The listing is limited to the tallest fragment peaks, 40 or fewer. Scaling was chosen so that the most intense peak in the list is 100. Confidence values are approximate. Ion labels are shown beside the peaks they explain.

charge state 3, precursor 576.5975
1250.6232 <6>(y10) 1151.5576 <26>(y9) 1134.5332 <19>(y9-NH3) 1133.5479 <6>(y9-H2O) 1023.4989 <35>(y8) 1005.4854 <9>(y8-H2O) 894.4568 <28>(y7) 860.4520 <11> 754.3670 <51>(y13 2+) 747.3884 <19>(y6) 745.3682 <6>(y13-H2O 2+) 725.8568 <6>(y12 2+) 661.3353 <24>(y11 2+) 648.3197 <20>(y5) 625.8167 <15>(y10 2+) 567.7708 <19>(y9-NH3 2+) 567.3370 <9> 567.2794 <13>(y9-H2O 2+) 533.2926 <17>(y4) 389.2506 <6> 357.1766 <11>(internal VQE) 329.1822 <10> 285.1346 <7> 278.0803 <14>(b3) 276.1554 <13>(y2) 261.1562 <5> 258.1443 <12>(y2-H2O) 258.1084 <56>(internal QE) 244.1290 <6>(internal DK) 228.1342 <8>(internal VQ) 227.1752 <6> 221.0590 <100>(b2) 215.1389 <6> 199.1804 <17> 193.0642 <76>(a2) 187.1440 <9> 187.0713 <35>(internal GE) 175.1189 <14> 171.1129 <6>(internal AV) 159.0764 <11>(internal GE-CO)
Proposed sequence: GM[+31.9898]GEAVQEFVDKEEK (confidence 90%)
Modifications: dioxidation on M2 | Elemental formula: C72H114N18O29S | Precursor error: -0.8 ppm | Explained intensity: 87% | Backbone bonds with an ion: 11 of 14 | Protein: Double-strand break repair protein MRE11 (MRE11, P49959) | Location: 453-467 | Protein's organism: Homo sapiens | Precursor neutral mass: 1726.771 Da | Residues the ladder does not order: G1-M2, K12-E13, E14-K15

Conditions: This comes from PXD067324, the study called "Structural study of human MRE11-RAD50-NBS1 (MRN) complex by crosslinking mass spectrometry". Sample from Homo sapiens. Proteolysis: trypsin. Acquired on Orbitrap Exploris 480. These are deconvoluted peaks, so an ion of higher charge, the precursor included, can appear at its 1+ m/z.